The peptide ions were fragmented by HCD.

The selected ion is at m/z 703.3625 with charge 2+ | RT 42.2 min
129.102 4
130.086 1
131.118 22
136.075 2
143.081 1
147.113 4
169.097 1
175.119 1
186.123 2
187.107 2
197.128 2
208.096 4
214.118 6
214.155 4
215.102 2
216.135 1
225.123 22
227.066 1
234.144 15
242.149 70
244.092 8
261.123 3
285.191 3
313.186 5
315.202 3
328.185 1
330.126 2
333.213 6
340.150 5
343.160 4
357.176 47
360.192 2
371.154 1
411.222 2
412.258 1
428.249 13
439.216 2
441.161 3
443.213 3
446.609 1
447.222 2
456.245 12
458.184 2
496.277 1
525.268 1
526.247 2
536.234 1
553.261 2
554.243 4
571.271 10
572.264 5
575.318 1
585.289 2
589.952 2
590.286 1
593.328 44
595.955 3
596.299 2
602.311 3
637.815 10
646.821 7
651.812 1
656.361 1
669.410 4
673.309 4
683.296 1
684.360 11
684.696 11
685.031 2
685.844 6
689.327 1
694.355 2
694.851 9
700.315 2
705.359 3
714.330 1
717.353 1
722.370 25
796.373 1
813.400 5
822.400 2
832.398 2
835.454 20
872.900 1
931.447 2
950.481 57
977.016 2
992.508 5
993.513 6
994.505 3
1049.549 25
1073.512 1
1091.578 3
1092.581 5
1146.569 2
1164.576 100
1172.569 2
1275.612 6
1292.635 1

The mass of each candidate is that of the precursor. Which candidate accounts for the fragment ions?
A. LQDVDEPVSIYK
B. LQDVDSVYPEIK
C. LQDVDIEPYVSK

Answer C: LQDVDIEPYVSK. Matching b and y ions: 12 for A, 11 for B and 19 for C.

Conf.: confident, 99%
Peak assignments: 129.102 y1-H2O | 130.086 y1-NH3 | 136.075 imm(Y) | 147.113 y1 | 169.097 int VS-H2O | 187.107 int VS | 214.155 a2 | 215.102 int DV | 216.135 y2-H2O | 225.123 b2-NH3 | 234.144 y2 | 242.149 b2 | 244.092 int QD | 261.123 int PY | 315.202 y3-H2O | 328.185 int VDI | 330.126 int DVD | 333.213 y3 | 340.150 b3-NH3 | 343.160 int QDV | 357.176 b3 | 360.192 int PYV | 428.249 a4 | 439.216 b4-NH3 | 443.213 int DVDI | 447.222 int PYVS | 456.245 b4 | 458.184 int QDVD | 496.277 y4 | 553.261 b5-H2O | 554.243 b5-NH3 | 571.271 b5 | 575.318 y5-H2O | 593.328 y5 | 637.815 y11-H2O^2 | 646.821 y11^2 | 656.361 a6 | 684.360 b6 | 694.355 precursor-H2O^2 | 694.851 precursor-NH3^2 | 722.370 y6 | 796.373 b7-NH3 | 813.400 b7 | 835.454 y7 | 950.481 y8 | 1049.549 y9 | 1073.512 b9 | 1146.569 y10-H2O | 1164.576 y10 | 1275.612 y11-NH3 | 1292.635 y11